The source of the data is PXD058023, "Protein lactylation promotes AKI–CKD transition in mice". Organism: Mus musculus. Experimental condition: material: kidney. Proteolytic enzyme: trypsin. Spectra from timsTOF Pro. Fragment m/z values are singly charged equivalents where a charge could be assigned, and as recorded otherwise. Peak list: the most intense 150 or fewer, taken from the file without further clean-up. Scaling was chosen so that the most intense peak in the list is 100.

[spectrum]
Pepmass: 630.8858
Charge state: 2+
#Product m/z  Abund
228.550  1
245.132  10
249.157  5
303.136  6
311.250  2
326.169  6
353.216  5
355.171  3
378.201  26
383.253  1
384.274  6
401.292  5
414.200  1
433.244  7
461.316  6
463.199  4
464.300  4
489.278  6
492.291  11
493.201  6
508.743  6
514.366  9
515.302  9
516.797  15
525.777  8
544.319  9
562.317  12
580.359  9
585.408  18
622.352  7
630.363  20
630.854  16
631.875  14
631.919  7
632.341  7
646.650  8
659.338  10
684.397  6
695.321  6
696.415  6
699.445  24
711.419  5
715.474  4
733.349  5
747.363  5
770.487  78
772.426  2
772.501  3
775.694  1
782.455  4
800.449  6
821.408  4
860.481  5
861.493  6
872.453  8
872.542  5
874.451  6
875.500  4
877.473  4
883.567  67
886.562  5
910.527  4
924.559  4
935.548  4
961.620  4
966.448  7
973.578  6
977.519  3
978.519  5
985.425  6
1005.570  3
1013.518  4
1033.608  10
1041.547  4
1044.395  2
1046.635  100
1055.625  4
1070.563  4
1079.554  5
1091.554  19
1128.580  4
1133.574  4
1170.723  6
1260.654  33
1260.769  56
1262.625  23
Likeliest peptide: TLYLANAIIIR - near certain
Modified residues: none; Theoretical neutral mass: 1259.7602 Da; Share of listed intensity explained: 49%; Protein: Uromodulin (Umod, Q91X17); Residues: 406-416; Taxon: Mus musculus; Peptide ends: one end was not made by the enzyme; Stretches of unproven order: I10-R11
Interpreted peaks: b3 (378.201) | y3 (401.292) | y4 (514.366) | y9-17(2+) (515.302) | b5-18 (544.319) | b5 (562.317) | y10(2+) (580.359) | y5 (585.408) | b6-17 (659.338) | y6 (699.445) | y7 (770.487) | b8 (860.481) | y8 (883.567) | b9 (973.578) | y9 (1046.635) | parent (1260.769)